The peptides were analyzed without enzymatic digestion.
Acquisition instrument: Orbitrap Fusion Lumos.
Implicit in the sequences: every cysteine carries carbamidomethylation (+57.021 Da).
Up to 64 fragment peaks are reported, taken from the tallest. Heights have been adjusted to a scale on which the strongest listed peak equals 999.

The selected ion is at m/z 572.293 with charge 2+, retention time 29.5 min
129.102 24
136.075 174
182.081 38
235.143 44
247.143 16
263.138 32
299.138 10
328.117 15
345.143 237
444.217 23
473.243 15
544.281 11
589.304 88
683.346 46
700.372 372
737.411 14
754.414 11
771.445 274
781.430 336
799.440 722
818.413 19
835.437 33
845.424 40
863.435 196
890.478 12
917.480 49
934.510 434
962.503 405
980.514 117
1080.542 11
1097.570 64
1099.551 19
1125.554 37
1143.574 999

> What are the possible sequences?
  TGREQKVYY (near certain)

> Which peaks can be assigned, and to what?
Y immonium (136.075); y1 (182.081); VY-CO internal (235.143); VY internal (263.138); y2 (345.143); b4 (444.217); b8-NH3²⁺ (473.243); b6-NH3 (683.346); b6 (700.372); a7 (771.445); b7-H2O (781.430); b7 (799.440); a8 (934.510); b8 (962.503); prec (1143.574)

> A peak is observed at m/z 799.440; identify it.
m/z 799.440 is labelled b7, which refers to the first 7 residues (TGREQKV), charge 1+.